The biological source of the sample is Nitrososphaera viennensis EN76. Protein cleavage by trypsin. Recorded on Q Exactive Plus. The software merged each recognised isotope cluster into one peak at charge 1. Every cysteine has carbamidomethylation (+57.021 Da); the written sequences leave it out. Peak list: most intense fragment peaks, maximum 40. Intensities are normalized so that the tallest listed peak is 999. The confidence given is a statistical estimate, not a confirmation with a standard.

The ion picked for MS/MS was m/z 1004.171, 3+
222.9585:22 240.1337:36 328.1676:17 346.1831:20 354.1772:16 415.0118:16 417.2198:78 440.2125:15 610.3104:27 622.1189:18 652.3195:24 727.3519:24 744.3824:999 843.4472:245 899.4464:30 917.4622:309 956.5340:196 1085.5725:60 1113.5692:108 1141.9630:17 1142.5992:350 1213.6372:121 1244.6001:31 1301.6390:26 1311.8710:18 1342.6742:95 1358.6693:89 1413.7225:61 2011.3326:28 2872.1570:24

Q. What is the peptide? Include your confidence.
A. KGGIEMLGMPVMGGPAAAEAGELVPMVAGNR
Probability: 99%

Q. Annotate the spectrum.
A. internal PAA = 240.1337, internal MPV = 328.1676, y3 = 346.1831, y4 = 417.2198, internal PAAAE = 440.2125, y7-NH3 = 727.3519, y7 = 744.3824, y8 = 843.4472, b19^2+ = 899.4464, b9 = 917.4622, y9 = 956.5340, y10 = 1085.5725, b11 = 1113.5692, y11 = 1142.5992, y12 = 1213.6372, b12 = 1244.6001, b13 = 1301.6390, y13 = 1342.6742, b14 = 1358.6693, y14 = 1413.7225

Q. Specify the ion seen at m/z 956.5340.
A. m/z 956.5340 = y9; the last 9 residues (LVPMVAGNR), charge 1+.

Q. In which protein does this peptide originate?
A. Putative 2-hydroxy-3-oxopropionate reductase (garR, A0A060HIX3), residues 122 to 152.

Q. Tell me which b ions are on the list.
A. b9, b11, b12, b13, b14 and b19.

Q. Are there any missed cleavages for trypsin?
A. The chain stayed uncut after K1, which makes 1.